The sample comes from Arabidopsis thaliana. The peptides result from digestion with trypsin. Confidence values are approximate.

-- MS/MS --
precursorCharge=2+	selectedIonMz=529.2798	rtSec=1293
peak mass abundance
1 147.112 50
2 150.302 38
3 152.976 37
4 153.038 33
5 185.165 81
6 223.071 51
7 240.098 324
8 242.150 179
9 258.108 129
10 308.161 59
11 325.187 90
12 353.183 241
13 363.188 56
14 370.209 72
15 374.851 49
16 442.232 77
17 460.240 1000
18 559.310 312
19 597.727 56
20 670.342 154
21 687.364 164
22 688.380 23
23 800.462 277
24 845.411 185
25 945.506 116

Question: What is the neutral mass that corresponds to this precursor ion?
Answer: 1056.545 Da = 2 × (m/z − 1.00728).

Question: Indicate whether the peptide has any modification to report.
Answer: No, none to report.

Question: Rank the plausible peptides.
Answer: EQLQVPSEK
Reliability: almost certain
Competing matches: none

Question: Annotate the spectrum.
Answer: y_1 (147.112), y_3 (363.188), y_4 (460.240), y_5 (559.310), y_6 (687.364), y_7 (800.462), b_2 (258.108), y_4-H2O (442.232), y_6-NH3 (670.342), b_2-H2O (240.098), b_3-H2O (353.183), internal QL (242.150), internal QVP (325.187), internal QLQ (370.209)

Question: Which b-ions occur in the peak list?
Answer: b2.

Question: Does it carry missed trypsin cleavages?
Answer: Missed cleavages: none.

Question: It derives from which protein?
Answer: Zinc finger BED domain-containing protein DAYSLEEPER (HAT, Q9M2N5), residues 381 to 389 (not unique: other genes encoding it, 2).

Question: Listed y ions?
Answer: y1, y3, y4, y5, y6 and y7.